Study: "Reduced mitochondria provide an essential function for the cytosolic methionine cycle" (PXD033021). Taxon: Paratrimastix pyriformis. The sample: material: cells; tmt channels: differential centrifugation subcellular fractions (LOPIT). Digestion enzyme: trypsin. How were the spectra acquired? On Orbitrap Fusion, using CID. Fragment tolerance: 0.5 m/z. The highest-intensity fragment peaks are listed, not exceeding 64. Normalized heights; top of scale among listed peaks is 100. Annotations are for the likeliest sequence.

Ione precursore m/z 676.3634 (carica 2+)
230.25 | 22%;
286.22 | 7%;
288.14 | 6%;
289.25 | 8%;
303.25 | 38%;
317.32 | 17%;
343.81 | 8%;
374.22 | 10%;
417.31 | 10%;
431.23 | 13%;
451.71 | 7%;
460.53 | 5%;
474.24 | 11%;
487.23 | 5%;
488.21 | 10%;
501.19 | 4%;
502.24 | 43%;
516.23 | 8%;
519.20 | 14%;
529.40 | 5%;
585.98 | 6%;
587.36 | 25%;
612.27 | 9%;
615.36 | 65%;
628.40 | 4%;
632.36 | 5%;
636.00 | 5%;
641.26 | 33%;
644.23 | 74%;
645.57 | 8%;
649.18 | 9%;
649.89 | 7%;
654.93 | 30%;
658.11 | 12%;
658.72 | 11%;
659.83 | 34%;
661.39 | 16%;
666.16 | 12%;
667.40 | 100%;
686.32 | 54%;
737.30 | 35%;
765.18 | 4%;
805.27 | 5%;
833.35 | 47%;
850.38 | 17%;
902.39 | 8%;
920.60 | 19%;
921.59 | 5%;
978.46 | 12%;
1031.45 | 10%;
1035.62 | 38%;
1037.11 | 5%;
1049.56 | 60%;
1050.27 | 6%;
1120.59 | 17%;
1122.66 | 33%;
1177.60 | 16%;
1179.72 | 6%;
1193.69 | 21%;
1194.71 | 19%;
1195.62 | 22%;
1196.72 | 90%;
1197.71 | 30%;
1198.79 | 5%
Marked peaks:
ion	m/z
y3-NH3+	286.22
a1+	289.25
y3+	303.25
b1+	317.32
b2+	374.22
b3+	431.23
a4+	474.24
y5-H2O+	501.19
b4+	502.24
y5+	519.20
a5+	587.36
b5+	615.36
y6+	666.16
parent-H2O++	667.40
b6+	686.32
y7+	737.30
b7+	833.35
y8+	850.38
b8-H2O+	902.39
b8+	920.60
y10+	978.46
b9-H2O+	1031.45
y11+	1035.62
b9+	1049.56
b10+	1120.59
b11+	1177.60
First choice: [TMT6plex]-SGGAIAFSEAGR (very strong, 99%)
Formula: C55[13C]4H95N16[15N]O19 | Calculated monoisotopic mass: 1350.7095 Da | Error: +2.1 ppm | Matched intensity: 54% | Bond coverage: 11 of 11 | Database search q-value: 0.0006